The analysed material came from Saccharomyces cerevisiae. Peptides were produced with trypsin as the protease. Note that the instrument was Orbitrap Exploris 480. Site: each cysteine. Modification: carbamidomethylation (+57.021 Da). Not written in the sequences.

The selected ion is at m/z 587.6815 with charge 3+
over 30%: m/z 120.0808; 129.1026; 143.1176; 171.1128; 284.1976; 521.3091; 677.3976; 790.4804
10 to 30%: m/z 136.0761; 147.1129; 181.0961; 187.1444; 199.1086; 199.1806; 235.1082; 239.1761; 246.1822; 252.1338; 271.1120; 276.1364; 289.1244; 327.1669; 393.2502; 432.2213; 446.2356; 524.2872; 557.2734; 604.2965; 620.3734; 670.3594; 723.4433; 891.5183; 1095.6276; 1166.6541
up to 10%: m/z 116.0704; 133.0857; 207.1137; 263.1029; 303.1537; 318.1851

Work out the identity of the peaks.
imm. F at 120.08, y1-H2O at 129.10, a2 at 143.12, y1 at 147.11, b2 at 171.11, int. PT-H2O at 181.10, int. PT at 199.11, y2 at 246.18, int. AGF at 276.14, b3 at 284.20, int. PTAG at 327.17, y3 at 393.25, y5 at 521.31, y6 at 620.37, y7 at 677.40, b8 at 723.44, y8 at 790.48, y9 at 891.52, y11 at 1095.63, y12 at 1166.65

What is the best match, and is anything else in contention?
AVILPTAGFTLGVGAFVK
Conf.: 99%

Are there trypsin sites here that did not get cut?
None present.

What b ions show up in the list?
b2, b3 and b8.

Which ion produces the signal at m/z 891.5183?
m/z 891.5183 is assigned as y9, that is, the last 9 residues (TLGVGAFVK), charge 1+.